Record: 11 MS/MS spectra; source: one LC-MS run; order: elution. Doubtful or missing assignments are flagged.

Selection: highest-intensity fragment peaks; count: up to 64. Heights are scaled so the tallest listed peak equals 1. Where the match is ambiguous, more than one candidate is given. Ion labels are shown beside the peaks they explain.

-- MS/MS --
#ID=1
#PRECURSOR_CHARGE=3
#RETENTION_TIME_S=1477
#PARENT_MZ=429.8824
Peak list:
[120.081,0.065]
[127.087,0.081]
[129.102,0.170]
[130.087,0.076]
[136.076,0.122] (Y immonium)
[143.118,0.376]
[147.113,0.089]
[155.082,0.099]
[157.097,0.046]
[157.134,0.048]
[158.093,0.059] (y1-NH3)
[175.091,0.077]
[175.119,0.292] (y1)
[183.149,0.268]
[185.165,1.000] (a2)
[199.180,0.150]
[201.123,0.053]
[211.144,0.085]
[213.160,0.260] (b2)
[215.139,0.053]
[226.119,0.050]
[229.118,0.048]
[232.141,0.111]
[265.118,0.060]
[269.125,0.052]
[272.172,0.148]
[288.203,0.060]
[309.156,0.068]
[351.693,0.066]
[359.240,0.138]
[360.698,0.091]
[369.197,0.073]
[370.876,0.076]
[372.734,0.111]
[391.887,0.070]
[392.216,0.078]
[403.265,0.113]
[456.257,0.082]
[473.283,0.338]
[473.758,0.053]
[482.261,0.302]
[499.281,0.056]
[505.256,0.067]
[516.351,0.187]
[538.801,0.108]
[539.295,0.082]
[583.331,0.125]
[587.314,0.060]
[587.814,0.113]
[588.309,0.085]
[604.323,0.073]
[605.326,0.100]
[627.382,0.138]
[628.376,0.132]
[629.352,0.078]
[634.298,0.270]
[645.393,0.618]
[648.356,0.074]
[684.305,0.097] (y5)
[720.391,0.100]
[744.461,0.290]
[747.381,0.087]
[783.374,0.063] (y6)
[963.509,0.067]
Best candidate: VIEYVEDQHR, toss-up

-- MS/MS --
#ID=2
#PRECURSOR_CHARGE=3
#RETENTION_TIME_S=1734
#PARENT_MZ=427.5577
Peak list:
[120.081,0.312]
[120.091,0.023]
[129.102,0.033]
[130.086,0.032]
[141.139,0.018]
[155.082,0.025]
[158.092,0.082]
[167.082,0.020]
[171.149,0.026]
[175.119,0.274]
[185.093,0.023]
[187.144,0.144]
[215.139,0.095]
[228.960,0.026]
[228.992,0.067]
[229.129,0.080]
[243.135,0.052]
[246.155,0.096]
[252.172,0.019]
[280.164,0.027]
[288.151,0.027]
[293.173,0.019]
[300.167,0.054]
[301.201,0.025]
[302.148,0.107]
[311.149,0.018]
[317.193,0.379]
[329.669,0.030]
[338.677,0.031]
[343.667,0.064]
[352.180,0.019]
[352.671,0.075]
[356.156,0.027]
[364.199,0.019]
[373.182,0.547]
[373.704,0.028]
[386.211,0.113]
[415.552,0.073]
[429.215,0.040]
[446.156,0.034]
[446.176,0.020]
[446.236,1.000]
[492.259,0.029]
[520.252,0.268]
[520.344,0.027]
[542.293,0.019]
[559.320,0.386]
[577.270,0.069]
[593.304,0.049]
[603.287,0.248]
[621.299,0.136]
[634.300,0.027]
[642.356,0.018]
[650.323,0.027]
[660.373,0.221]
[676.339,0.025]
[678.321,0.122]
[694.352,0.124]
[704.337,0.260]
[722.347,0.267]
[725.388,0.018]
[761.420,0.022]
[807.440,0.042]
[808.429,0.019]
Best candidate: unknown

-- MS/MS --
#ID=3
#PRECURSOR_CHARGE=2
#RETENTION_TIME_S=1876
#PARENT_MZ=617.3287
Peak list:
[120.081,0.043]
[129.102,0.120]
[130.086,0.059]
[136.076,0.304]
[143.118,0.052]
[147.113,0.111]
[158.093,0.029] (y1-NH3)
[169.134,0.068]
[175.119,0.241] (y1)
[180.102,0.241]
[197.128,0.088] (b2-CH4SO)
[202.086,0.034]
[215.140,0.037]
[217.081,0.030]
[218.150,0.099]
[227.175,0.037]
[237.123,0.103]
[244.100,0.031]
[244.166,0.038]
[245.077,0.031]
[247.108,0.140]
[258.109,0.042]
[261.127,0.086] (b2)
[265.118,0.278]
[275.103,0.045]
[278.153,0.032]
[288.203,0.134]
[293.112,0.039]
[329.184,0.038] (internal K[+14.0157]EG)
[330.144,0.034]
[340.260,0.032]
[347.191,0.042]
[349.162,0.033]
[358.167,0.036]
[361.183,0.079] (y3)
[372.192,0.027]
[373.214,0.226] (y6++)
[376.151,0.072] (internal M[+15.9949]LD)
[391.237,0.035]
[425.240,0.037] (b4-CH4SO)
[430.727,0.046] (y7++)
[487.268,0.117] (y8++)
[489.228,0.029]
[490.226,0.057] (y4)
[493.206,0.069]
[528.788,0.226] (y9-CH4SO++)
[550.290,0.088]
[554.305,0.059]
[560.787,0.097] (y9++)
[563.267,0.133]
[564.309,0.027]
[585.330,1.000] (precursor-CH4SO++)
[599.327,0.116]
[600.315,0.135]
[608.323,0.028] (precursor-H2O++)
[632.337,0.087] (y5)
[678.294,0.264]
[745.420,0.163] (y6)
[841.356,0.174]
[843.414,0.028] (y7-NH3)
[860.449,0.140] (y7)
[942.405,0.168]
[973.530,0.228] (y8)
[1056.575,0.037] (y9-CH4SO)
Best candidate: LM[+15.9949]LDLK[+14.0157]EGER, very likely

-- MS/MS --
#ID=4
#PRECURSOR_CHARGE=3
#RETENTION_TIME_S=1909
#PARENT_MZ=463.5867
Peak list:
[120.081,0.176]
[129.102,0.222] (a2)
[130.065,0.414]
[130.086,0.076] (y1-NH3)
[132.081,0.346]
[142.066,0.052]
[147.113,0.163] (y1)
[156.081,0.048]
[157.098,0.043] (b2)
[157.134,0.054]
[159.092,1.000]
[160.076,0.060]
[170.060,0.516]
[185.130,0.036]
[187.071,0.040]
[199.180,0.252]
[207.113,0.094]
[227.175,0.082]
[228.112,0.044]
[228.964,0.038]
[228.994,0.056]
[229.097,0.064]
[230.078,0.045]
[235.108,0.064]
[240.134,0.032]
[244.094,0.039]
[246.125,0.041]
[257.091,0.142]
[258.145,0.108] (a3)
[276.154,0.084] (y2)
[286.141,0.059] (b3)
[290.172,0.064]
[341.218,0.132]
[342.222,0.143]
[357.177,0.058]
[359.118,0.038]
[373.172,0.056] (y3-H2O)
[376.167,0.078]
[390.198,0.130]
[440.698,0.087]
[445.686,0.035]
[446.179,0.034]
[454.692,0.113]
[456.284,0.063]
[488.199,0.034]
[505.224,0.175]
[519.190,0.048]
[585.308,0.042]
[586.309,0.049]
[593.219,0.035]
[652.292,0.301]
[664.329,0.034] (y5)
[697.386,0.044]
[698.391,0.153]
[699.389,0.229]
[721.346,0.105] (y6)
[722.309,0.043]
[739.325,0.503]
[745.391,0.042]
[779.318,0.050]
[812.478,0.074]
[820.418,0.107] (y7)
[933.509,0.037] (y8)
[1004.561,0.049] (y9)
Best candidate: VGEVAIVGMK[+14.0157]DEK, long shot

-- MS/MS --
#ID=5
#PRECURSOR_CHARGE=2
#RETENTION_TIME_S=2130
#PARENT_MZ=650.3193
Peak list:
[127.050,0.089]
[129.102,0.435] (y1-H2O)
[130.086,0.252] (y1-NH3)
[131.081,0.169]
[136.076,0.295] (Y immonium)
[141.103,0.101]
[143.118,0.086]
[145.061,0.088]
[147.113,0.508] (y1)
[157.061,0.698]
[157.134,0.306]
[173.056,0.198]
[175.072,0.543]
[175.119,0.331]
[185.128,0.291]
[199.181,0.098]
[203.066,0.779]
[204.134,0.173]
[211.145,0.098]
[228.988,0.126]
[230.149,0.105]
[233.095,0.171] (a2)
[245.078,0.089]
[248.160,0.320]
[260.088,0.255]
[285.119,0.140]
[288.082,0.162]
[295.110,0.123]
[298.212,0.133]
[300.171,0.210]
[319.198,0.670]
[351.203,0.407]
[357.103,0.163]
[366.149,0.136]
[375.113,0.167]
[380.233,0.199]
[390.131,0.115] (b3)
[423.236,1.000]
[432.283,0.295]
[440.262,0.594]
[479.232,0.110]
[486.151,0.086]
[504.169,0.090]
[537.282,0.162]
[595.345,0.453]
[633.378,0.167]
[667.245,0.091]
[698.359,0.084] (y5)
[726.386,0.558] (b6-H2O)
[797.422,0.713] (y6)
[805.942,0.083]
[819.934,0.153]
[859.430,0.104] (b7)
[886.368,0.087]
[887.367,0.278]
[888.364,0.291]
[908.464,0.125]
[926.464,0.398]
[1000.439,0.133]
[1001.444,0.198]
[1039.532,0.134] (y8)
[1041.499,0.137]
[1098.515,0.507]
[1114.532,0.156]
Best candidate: MEEIVK[+14.0157]DYMK, toss-up; MEEIVKD[+14.0157]YMK, long shot
These differ only in where the modification sits.

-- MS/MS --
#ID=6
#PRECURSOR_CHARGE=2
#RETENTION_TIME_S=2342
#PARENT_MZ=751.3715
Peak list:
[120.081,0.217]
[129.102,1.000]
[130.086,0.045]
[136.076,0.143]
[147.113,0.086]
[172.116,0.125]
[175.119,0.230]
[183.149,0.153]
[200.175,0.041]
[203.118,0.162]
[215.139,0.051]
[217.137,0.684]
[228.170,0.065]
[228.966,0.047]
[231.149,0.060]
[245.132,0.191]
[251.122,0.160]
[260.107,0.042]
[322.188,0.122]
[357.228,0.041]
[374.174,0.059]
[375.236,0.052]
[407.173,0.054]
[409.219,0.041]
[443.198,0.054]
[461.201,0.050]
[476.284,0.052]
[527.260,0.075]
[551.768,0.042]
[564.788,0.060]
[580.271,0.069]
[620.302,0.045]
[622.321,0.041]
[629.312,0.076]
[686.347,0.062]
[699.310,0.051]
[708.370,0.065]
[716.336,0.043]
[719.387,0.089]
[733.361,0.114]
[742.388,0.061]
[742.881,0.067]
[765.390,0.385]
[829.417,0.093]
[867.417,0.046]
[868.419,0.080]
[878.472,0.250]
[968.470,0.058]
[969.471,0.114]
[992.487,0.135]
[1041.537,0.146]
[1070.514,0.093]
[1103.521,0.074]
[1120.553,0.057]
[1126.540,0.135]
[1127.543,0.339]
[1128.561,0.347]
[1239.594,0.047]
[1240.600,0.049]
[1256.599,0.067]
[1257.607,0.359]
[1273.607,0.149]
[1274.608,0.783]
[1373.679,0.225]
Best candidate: unknown

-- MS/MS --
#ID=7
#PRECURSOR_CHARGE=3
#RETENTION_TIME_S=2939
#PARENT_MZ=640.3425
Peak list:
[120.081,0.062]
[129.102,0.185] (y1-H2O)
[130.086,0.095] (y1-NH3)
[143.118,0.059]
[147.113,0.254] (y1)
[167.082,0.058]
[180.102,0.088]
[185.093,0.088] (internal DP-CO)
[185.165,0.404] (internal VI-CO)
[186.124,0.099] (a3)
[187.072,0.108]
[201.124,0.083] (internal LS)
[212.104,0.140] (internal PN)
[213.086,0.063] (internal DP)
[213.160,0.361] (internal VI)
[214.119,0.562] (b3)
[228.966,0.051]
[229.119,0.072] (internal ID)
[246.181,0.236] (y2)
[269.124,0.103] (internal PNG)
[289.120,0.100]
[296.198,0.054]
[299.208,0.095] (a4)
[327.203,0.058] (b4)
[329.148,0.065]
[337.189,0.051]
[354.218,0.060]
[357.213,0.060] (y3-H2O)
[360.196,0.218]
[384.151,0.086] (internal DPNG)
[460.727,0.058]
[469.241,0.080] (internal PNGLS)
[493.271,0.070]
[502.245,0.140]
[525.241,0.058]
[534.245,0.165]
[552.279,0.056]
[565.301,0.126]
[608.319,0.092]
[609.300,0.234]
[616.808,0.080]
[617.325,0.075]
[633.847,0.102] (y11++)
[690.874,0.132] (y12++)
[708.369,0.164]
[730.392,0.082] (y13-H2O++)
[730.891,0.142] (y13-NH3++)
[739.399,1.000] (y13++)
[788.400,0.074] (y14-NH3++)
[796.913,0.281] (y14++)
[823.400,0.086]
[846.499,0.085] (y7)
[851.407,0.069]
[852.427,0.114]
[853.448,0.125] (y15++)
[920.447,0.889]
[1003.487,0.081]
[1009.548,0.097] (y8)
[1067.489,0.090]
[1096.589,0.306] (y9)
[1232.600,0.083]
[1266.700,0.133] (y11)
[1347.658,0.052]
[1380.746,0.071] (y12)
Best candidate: GGVIDPNGLSYSK[+14.0157]LEEVK, likely; GGVIDPNGLSYSKLE[+14.0157]EVK, long shot
These differ only in where the modification sits.

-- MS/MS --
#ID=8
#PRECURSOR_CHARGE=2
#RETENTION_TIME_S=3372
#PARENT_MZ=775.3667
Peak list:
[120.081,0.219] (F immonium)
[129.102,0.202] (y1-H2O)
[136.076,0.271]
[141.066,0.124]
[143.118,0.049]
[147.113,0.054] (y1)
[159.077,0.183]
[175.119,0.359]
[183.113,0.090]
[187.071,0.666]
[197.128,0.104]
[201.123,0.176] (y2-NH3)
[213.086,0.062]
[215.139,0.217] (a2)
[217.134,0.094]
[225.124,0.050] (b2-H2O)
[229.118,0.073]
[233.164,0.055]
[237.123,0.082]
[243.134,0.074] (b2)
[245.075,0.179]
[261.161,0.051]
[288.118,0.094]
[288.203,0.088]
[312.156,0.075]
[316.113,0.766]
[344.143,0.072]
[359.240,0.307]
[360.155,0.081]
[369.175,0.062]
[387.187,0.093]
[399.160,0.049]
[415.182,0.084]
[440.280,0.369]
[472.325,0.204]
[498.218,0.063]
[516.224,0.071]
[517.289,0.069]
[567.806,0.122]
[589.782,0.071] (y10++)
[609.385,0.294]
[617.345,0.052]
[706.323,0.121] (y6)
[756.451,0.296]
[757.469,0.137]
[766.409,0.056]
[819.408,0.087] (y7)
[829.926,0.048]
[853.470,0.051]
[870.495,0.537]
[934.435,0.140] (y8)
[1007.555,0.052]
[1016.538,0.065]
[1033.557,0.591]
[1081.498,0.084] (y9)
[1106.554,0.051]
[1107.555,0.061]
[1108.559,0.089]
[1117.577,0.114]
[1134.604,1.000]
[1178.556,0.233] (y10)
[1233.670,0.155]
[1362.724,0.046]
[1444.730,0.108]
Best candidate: EIEPFDLSED[+14.0157]E[+14.0157]AK, long shot; EIEPFDLSE[+14.0157]D[+14.0157]EAK, long shot; EIEPFDLSE[+14.0157]DE[+14.0157]AK, long shot
These differ only in where the modification sits.

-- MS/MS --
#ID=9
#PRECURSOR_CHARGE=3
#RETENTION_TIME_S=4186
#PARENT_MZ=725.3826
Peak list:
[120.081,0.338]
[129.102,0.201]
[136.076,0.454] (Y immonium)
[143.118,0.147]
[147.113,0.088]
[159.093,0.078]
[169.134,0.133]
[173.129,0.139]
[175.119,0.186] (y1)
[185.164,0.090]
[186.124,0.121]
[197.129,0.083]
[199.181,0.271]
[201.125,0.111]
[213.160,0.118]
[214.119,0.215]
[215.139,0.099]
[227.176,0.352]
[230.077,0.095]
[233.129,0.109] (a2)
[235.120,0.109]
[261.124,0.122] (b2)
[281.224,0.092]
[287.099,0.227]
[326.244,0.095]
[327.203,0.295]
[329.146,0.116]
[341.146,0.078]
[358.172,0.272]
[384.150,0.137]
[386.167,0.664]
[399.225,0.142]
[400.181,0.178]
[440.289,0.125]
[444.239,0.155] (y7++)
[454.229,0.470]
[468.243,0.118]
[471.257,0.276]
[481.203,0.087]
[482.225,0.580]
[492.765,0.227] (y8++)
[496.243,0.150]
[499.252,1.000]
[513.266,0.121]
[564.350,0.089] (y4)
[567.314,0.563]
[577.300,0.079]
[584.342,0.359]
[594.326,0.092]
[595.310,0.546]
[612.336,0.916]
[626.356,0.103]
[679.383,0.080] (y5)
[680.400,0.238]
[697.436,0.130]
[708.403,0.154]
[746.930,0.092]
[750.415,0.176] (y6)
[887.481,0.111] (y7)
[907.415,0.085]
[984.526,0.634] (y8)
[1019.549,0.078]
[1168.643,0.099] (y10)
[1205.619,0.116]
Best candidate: YPVGLM[+15.9949]DVIAIPHADLYLR isolated at M+2, very likely

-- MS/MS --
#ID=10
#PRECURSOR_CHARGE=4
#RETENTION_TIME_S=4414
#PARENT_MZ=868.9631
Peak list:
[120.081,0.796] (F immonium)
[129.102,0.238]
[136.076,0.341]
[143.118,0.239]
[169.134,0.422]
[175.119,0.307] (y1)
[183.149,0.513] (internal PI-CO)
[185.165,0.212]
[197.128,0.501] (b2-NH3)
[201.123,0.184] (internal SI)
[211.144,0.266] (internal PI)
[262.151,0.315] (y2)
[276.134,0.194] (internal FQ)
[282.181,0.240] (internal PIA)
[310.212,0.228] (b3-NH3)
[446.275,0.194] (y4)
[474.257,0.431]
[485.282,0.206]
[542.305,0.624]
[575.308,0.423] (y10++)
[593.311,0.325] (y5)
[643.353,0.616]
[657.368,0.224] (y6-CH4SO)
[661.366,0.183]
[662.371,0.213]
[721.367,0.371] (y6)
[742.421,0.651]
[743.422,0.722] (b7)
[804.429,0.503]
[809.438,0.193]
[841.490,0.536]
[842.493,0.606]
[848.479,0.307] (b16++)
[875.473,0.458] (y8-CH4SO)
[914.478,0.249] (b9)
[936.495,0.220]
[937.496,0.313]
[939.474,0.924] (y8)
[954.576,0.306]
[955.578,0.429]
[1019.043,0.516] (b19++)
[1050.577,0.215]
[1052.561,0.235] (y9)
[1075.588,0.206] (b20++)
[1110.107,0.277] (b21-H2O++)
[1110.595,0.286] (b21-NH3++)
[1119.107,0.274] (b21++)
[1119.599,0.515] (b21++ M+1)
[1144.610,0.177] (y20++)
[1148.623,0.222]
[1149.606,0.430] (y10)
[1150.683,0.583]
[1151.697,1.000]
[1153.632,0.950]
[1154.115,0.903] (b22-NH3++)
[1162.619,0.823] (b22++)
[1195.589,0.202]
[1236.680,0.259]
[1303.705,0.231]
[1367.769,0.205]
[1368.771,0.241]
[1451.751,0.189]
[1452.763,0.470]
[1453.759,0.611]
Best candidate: AK[+14.0157]IGEVMGNLASIQLRPEDLSSPIAFQM[+15.9949]AISR, long shot

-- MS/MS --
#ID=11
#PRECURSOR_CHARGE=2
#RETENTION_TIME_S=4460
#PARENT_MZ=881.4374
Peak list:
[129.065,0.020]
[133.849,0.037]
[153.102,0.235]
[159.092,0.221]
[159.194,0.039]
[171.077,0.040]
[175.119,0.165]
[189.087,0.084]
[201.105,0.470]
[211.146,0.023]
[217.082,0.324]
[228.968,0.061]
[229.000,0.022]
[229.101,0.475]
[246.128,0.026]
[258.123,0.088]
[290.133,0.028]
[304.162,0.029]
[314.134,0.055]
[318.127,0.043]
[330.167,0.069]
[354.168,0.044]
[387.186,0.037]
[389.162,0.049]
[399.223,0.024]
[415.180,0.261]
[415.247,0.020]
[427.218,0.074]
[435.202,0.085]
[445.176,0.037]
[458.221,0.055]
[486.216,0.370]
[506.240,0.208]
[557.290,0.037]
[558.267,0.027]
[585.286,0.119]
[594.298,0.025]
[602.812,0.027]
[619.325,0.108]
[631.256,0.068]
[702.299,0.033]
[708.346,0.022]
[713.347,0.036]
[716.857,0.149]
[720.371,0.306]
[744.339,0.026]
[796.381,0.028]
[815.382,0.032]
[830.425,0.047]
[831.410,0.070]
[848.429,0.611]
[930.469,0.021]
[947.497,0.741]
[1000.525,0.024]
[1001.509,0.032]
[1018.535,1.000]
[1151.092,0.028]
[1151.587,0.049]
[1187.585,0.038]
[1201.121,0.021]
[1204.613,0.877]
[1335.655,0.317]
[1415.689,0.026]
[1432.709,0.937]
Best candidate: none found

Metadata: The sample: organism: Metallosphaera javensis; material: whole cells; treatment: none (host monoculture). For digestion, trypsin was used. Peptides were fragmented with HCD and the spectra were recorded on Orbitrap Exploris 480.